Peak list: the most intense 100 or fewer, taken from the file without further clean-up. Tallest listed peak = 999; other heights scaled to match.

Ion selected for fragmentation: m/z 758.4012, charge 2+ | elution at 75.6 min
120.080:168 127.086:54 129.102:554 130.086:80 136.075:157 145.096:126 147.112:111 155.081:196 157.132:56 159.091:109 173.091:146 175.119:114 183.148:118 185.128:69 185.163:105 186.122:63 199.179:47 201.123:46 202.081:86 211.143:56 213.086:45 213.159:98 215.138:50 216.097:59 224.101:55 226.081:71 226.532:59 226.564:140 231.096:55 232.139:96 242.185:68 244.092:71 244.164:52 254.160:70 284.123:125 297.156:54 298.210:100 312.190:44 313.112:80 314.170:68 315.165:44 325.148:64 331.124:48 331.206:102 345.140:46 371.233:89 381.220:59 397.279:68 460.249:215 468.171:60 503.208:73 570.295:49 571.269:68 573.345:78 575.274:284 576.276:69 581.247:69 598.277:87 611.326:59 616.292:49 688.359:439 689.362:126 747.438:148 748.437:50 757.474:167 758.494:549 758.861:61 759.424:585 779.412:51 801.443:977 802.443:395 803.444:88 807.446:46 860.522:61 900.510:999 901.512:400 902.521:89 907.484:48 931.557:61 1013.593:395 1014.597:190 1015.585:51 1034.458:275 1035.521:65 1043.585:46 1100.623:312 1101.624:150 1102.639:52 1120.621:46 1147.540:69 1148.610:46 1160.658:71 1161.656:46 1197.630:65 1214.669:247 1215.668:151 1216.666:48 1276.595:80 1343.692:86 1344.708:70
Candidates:
#1 ATENSLVLLDEVGR (99%)
Modified residues: none | Error: -4.1 ppm | Share of listed intensity explained: 57% | Backbone bonds with an ion: 12 of 13 | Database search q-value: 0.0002 | Protein's organism: Fervidobacterium pennivorans | Stretches of unproven order: A1-T2
Identified fragments:
175.119: y1
232.139: y2
331.206: y3
460.249: y4
575.274: y5
688.359: y6
801.443: y7
900.510: y8
1013.593: y9
1100.623: y10
1214.669: y11
173.091: b2
503.208: b5
616.292: b6
1197.630: y11-NH3
155.081: b2-H2O
284.123: b3-H2O
598.277: b6-H2O
145.096: a2
185.163: internal LV-CO
201.123: internal SL
202.081: internal NS
213.086: internal TE-H2O
213.159: internal LV
216.097: internal EN-CO
226.081: internal EN-H2O
231.096: internal TE
244.092: internal EN
297.156: internal NSL-H2O
313.112: internal ENS-H2O
315.165: internal NSL
331.124: internal ENS
345.140: internal TEN
576.276: y5 M+1
689.362: y6 M+1
802.443: y7 M+1
803.444: y7 M+2
901.512: y8 M+1
902.521: y8 M+2
1014.597: y9 M+1
1101.624: y10 M+1
1215.668: y11 M+1
1216.666: y11 M+2

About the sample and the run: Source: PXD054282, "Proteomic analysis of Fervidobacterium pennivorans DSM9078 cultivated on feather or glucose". The sample comes from Fervidobacterium pennivorans DSM 9078. The sample: strain: DSM 9078; genome: CP003260. Digest: trypsin. Instrument: Orbitrap Exploris 480.